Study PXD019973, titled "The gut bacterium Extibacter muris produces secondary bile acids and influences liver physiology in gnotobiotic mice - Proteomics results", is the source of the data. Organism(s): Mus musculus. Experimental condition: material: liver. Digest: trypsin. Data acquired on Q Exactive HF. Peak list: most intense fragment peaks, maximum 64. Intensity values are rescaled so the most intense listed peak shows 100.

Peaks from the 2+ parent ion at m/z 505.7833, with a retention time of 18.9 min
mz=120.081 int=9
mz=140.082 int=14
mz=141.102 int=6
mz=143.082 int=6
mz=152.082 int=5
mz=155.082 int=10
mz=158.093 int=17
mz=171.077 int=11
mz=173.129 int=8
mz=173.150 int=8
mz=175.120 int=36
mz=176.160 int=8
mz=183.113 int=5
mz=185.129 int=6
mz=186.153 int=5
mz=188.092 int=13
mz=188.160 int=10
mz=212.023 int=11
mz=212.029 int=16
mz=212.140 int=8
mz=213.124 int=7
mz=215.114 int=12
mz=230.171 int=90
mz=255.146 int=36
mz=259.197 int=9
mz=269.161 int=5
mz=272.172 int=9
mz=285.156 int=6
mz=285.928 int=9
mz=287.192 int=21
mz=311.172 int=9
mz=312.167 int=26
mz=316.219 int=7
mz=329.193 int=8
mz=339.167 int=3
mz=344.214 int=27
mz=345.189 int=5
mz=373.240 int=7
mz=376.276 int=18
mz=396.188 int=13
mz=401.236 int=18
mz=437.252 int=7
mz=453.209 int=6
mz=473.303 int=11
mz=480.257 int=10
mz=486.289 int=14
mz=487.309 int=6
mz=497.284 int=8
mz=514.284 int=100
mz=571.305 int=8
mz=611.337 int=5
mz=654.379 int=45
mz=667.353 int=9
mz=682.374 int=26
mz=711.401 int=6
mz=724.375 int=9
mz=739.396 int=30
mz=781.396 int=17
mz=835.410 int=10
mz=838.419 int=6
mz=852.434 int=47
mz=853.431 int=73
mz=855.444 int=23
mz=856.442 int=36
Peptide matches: {"(+229.16)-GGP(+15.99)GPAGPR": "75%"}
Neutral mass: 1009.552 Da
Assigned peaks: y1-NH3 (158.09), y1 (175.12), whole tag (230.17), y2-NH3 (255.15), a1 (259.20), y2 (272.17), b1 (287.19), y3-NH3 (312.17), a2 (316.22), y3 (329.19), int P(+15.99)GPA (339.17), b2 (344.21), int P(+15.99)GPAG (396.19), y5-NH3 (480.26), a4 (486.29), y5 (497.28), b4 (514.28), b5 (611.34), a6 (654.38), y7 (667.35), b6 (682.37), a7 (711.40), y8 (724.38), b7 (739.40)